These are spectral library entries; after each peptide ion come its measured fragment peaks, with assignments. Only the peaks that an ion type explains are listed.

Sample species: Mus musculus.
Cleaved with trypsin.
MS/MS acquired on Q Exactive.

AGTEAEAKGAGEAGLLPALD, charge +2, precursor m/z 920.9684
> 141.102 4 [int(PA-28)],
> 169.097 12 [int(PA)],
> 211.144 5 [int(LP)],
> 247.129 8 [y2],
> 282.181 15 [int(LPA)],
> 415.220 59 [y4],
> 528.303 9 [y5],
> 541.230 5 [b6-18],
> 559.239 4 [b6],
> 591.776 10 [b14-18(2+)],
> 600.783 12 [b14(2+)],
> 612.260 4 [b7-18],
> 630.274 10 [b7],
> 758.371 5 [b8],
> 815.391 12 [b9],
> 858.434 4 [a10],
> 886.430 14 [b10],
> 943.452 4 [b11],
> 1072.492 13 [b12],
> 1143.542 9 [b13],
> 1182.534 5 [b14-18],
> 1200.543 74 [b14],
> 1285.639 25 [a15],
> 1295.631 13 [b15-18],
> 1313.633 81 [b15],
> 1398.720 28 [a16],
> 1408.709 36 [b16-18],
> 1426.716 100 [b16]
Assignment confidence: 99%

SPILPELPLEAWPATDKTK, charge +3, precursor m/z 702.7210
> 159.092 6 [imm W],
> 183.149 4 [int(PI-28)],
> 211.144 6 [int(PI)],
> 227.103 7 [int(PE)],
> 298.176 8 [b3],
> 340.187 13 [int(LPE)],
> 376.256 4 [y3],
> 380.714 5 [y7(2+)],
> 385.172 5 [int(PATD)],
> 491.283 4 [y4],
> 513.268 10 [int(PATDK)],
> 550.325 4 [int(PILPE)],
> 592.331 11 [y5],
> 597.304 5 [int(PLEAW)],
> 614.315 7 [int(PATDKT)],
> 637.356 9 [b6],
> 663.370 12 [y6],
> 678.862 5 [y12(2+)],
> 722.442 6 [a7],
> 732.430 5 [b7-18],
> 742.410 11 [y7-18],
> 750.437 31 [b7],
> 760.420 100 [y7],
> 848.445 8 [y15(2+)],
> 928.490 5 [y8-18],
> 946.500 25 [y8],
> 960.579 9 [b9],
> 1017.536 21 [y9],
> 1089.621 8 [b10],
> 1128.568 6 [y10-18],
> 1146.580 19 [y10],
> 1160.657 9 [b11],
> 1259.663 11 [y11],
> 1338.700 7 [y12-18],
> 1356.715 81 [y12],
> 1469.802 7 [y13]
Assignment confidence: 99%

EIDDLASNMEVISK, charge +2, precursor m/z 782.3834
> 129.102 4 [y1-18],
> 201.123 2 [int(IS)],
> 215.139 19 [a2],
> 225.123 6 [b2-18],
> 229.119 2 [int(ID)],
> 231.061 5 [int(DD)],
> 234.145 9 [y2],
> 243.134 4 [b2],
> 340.150 11 [b3-18],
> 344.145 13 [int(IDD)],
> 347.229 12 [y3],
> 360.159 4 [int(MEV)],
> 375.134 3 [int(NME)],
> 415.183 5 [int(DDLA)],
> 446.298 13 [y4],
> 455.178 27 [b4-18],
> 462.166 10 [int(SNME)],
> 473.189 14 [b4],
> 474.204 2 [int(NMEV)],
> 558.277 4 [a5],
> 568.260 7 [b5-18],
> 575.341 11 [y5],
> 586.268 3 [b5],
> 639.297 6 [b6-18],
> 706.381 13 [y6],
> 820.424 17 [y7],
> 889.441 5 [y8-18],
> 907.456 76 [y8],
> 960.480 10 [y9-18],
> 978.495 100 [y9],
> 1091.580 27 [y10],
> 1206.604 24 [y11],
> 1321.633 58 [y12]
Assignment confidence: 99%

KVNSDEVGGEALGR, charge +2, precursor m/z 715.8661
> 416.262 3 [y4],
> 446.154 1 [int(NSDE)],
> 544.274 2 [b5],
> 602.328 4 [y6],
> 659.347 23 [y7],
> 706.860 3 [precursor-18(2+)],
> 707.356 9 [precursor-17(2+)],
> 758.415 16 [y8],
> 772.381 1 [b7],
> 869.442 4 [y9-18],
> 887.456 28 [y9],
> 985.461 1 [y10-17],
> 1002.481 23 [y10],
> 1015.475 2 [b10],
> 1089.512 31 [y11],
> 1185.543 5 [y12-18],
> 1186.541 15 [y12-17],
> 1203.559 100 [y12],
> 1302.624 51 [y13]
Assignment confidence: 99%

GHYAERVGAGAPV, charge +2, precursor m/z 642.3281
> 167.093 2 [a2],
> 195.088 9 [b2],
> 215.139 14 [y2],
> 340.140 1 [b3-18],
> 358.150 5 [b3],
> 499.743 7 [b10(2+)],
> 535.261 4 [b11(2+)],
> 714.328 2 [b6],
> 726.427 4 [y8],
> 796.367 1 [b7-17],
> 855.465 10 [y9],
> 870.418 2 [b8],
> 913.461 2 [a9],
> 926.504 41 [y10],
> 941.457 2 [b9],
> 998.474 19 [b10],
> 1041.520 100 [a11],
> 1069.515 50 [b11],
> 1089.566 82 [y11]
Assignment confidence: 99%

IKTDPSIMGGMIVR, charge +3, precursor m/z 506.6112
> 175.119 3 [y1],
> 185.092 1 [int(PS)],
> 217.082 3 [int(TD)],
> 242.186 2 [b2],
> 246.091 2 [int(MGG)],
> 257.161 2 [y2-17],
> 274.188 2 [y2],
> 280.165 2 [int(PSI-18)],
> 298.176 1 [int(PSI)],
> 359.175 2 [int(IMGG)],
> 387.271 6 [y3],
> 458.259 7 [b4],
> 518.310 3 [y4],
> 575.333 16 [y5],
> 624.333 17 [b6-18],
> 632.354 100 [y6],
> 642.345 20 [b6],
> 727.434 3 [a7],
> 746.361 2 [y7-17],
> 755.429 19 [b7],
> 763.395 68 [y7],
> 963.503 4 [y9]
Assignment confidence: 99%